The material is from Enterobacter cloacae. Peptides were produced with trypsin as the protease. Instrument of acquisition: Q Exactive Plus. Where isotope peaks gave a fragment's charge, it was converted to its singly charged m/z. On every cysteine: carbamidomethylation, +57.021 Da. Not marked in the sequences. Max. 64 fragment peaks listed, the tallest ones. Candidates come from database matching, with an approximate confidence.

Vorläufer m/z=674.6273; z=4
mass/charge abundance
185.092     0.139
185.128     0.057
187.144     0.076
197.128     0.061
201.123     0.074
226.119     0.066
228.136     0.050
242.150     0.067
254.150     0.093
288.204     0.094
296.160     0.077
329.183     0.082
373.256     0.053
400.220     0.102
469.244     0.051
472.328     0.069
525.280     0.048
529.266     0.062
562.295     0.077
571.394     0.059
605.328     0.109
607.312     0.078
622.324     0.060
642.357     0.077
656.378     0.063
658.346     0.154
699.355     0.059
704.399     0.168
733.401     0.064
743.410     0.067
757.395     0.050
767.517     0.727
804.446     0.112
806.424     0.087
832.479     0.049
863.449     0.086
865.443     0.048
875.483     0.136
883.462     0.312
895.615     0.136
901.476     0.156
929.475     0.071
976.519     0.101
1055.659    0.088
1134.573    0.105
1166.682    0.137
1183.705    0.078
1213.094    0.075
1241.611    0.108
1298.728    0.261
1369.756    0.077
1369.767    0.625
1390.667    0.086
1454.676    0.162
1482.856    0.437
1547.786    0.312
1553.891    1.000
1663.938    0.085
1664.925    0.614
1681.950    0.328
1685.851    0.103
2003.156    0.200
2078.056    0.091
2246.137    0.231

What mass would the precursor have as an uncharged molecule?
Result 2694.480 Da; calc: (m/z − 1.00728) × 4.

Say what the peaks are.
{"1553.891": "y(14)", "767.517": "y(7)", "1369.767": "y(12)", "1664.925": "y(15)-NH3", "1482.856": "y(13)", "1681.950": "y(15)", "883.462": "b(10)-H2O", "1298.728": "y(11)", "901.476": "b(10)", "1166.682": "y(10)-NH3", "875.483": "y(25)+++", "895.615": "y(8)", "400.220": "int QGTL", "1663.938": "y(15)-H2O", "329.183": "int SLQ", "1183.705": "y(10)", "201.123": "int LS", "472.328": "y(4)", "242.150": "int LQ", "743.410": "b(8)", "656.378": "b(7)", "197.128": "int PV", "571.394": "y(5)", "185.128": "int AI", "373.256": "y(3)", "832.479": "y(15)-H2O++", "525.280": "b(6)-H2O"}

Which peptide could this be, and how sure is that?
#1 AGKQGTLSASLQAIADQCKPVVVVVR (prob. 99%)

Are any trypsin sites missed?
1, located after K3.

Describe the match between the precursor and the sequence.
The calculated value is m/z 674.6285, and the resulting error is -1.8 ppm.